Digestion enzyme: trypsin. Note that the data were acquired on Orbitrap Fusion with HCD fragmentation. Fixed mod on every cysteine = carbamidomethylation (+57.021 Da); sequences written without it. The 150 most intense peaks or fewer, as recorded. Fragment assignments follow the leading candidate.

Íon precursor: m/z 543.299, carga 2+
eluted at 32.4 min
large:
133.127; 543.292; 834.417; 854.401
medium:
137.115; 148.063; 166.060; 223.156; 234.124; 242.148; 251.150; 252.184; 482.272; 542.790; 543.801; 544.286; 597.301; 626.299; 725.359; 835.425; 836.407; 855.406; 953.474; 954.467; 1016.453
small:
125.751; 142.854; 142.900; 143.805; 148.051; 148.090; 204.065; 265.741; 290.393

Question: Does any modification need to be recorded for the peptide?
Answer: Yes. Mods: a SILAC label on K1 and a SILAC label on K9.

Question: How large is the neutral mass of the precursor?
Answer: 1084.583 Da, found by subtracting 1.00728 from the m/z and multiplying the difference by 2.

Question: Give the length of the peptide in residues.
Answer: 9 residues long.

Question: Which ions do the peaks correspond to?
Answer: y2 +TK(+4) = 252.184, y4 +TE = 482.272, y5 +D = 597.301, y6 +Q = 725.359, y7 +E = 854.401, y8 +V = 953.474, b7 = 834.417, y1-H2O = 133.127, b7 iso1 = 835.425, y7 iso1 = 855.406

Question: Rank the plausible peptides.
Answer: {"K(+4)VEQDTETK(+4)": "99%"}

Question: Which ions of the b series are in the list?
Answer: b7.

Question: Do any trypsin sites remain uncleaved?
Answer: The peptide contains none.